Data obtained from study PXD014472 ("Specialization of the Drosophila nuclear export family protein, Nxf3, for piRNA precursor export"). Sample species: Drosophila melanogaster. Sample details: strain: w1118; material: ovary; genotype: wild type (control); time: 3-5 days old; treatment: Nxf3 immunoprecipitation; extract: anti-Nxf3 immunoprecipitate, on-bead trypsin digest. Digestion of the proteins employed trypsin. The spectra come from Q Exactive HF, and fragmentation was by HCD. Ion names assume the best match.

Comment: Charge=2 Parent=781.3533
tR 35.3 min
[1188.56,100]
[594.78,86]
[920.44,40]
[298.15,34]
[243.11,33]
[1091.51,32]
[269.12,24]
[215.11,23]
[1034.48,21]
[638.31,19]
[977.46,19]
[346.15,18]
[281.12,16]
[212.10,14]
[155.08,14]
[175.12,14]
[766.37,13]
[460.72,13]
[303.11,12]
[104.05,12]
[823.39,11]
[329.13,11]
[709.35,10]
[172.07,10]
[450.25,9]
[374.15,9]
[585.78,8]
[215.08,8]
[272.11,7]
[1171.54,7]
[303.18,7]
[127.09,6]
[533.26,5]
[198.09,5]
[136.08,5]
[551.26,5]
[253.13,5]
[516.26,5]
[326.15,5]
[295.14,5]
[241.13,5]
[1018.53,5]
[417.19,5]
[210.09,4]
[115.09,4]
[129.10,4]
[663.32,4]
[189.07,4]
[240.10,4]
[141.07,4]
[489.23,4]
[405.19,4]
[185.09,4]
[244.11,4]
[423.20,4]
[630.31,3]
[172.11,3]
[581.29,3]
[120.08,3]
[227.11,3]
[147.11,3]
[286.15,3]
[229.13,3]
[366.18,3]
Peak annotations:
m/z 104.05: M immonium
m/z 120.08: F immonium
m/z 127.09: internal PG-28
m/z 155.08: internal PG
m/z 172.07: internal GGG
m/z 175.12: y1
m/z 189.07: b2
m/z 212.10: internal PGG
m/z 243.11: internal GGGA
m/z 269.12: internal PGGG
m/z 286.15: y2-17
m/z 303.11: b4
m/z 303.18: y2
m/z 346.15: a5
m/z 366.18: internal PGGGP
m/z 374.15: b5
m/z 423.20: internal PGGGPG
m/z 450.25: y3
m/z 460.72: y9(2+)
m/z 489.23: y10(2+)
m/z 581.29: y4
m/z 594.78: y13(2+)
m/z 630.31: y14(2+)
m/z 638.31: y5
m/z 709.35: y6
m/z 766.37: y7
m/z 823.39: y8
m/z 920.44: y9
m/z 977.46: y10
m/z 1034.48: y11
m/z 1091.51: y12
m/z 1171.54: y13-17
m/z 1188.56: y13
Best hit: MGGGAPGGGPGGAGMFQR
Certainty: very strong, 99%
Error: -0.3 ppm; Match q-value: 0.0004; Protein match: RNA helicase (DmRH5, Q8MZI3); Taxon: Drosophila melanogaster